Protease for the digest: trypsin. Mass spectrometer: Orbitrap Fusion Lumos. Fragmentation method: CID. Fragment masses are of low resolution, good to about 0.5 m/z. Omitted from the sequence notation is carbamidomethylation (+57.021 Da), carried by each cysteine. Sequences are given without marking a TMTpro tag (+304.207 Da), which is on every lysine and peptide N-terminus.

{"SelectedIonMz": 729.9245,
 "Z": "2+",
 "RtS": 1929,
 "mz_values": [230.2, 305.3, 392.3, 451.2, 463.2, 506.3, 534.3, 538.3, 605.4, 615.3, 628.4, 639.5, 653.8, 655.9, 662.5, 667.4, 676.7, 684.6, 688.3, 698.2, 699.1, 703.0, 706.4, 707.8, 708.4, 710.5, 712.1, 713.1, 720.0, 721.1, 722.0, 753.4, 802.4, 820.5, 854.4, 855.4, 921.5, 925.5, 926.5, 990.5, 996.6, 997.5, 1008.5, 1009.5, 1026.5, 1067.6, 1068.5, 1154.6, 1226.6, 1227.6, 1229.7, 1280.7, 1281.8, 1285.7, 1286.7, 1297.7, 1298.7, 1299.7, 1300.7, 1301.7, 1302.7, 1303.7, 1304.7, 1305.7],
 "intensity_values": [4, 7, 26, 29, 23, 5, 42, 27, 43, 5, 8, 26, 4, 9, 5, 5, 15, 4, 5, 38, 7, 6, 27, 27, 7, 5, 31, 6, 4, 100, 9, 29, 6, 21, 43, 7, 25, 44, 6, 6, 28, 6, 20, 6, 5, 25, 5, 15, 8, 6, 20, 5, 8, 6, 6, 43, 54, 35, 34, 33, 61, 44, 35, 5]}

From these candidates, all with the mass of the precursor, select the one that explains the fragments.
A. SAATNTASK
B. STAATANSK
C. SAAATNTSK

Option C.

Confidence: secure
Explained peaks:
y1: 451.2
y2: 538.3
y3: 639.5
y4: 753.4
y5: 854.4
y6: 925.5
y7: 996.6
y8: 1067.6
b1: 392.3
b2: 463.2
b3: 534.3
b4: 605.4
b5: 706.4
b6: 820.5
b7: 921.5
b8: 1008.5
b5-H2O: 688.3
b6-H2O: 802.4
b8-H2O: 990.5
a3: 506.3
prec-H2O^2: 721.1
y5 iso1: 855.4
y6 iso1: 926.5
y7 iso1: 997.5
b8 iso1: 1009.5
y8 iso1: 1068.5